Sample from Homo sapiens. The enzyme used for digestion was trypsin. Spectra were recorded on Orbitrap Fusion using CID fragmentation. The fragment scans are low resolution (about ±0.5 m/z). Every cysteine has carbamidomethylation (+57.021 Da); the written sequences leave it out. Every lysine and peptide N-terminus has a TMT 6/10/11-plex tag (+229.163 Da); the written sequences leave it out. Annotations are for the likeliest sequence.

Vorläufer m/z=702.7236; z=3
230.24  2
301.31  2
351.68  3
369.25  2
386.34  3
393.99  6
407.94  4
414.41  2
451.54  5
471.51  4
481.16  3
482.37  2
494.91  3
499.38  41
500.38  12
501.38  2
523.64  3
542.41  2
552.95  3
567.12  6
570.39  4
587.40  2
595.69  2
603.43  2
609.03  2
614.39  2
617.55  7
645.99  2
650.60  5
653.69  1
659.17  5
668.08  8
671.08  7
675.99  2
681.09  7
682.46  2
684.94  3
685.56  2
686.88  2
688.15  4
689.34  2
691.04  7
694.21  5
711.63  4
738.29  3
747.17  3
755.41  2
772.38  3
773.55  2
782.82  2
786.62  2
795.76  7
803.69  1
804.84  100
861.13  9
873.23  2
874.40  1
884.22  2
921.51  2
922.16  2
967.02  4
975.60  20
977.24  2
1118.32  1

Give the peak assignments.
- 386.34: y(3)
- 407.94: b(3) 2+
- 494.91: b(5) 2+
- 499.38: y(4)
- 500.38: y(4) iso1
- 587.40: b(1)
- 603.43: y(12) 2+
- 617.55: b(8) 2+
- 668.08: b(9) 2+
- 685.56: y(6)
- 711.63: b(10) 2+
- 747.17: b(11) 2+
- 772.38: y(7)
- 773.55: y(7) iso1
- 786.62: a(3)
- 804.84: b(12) 2+
- 861.13: b(13) 2+

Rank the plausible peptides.
KNISSGSTTSADLPNR
Confidence: confident, 99%